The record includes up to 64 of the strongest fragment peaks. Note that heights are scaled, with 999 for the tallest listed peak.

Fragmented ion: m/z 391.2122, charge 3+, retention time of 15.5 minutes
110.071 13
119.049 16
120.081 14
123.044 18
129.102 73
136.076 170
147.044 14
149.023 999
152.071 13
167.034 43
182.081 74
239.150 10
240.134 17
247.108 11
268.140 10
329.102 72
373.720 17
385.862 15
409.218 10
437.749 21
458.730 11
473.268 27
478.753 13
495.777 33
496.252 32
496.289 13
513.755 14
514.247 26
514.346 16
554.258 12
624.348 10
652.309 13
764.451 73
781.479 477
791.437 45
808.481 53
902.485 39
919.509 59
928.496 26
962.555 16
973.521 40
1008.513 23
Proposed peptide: KKRTNYQAY
Match probability: 99%
Mods: none
Monoisotopic mass: 1170.6146 Da
Explained intensity: 19%
Cleavages seen: 4 of 8
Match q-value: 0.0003
Source protein: Replication factor C subunit 1 (RFC1, P35251)
Protein's organism: Homo sapiens
Neutral mass: 1170.615 Da
Peaks accounted for: 129.102 = b2(2+) | 136.076 = imm(Y) | 182.081 = y1 | 495.777 = b8(2+) | 513.755 = y8-NH3(2+) | 514.346 = b4 | 902.485 = b7-NH3 | 919.509 = b7 | 973.521 = b8-NH3

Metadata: Sampled organism(s): Homo sapiens. Experimental condition: material: primary tumor tissue (colon); clinical group: colorectal adenocarcinoma; extract: HLA class I peptides (W6/32 immunoprecipitation). Undigested sample; no protease applied. Instrument of acquisition: Orbitrap Ascend.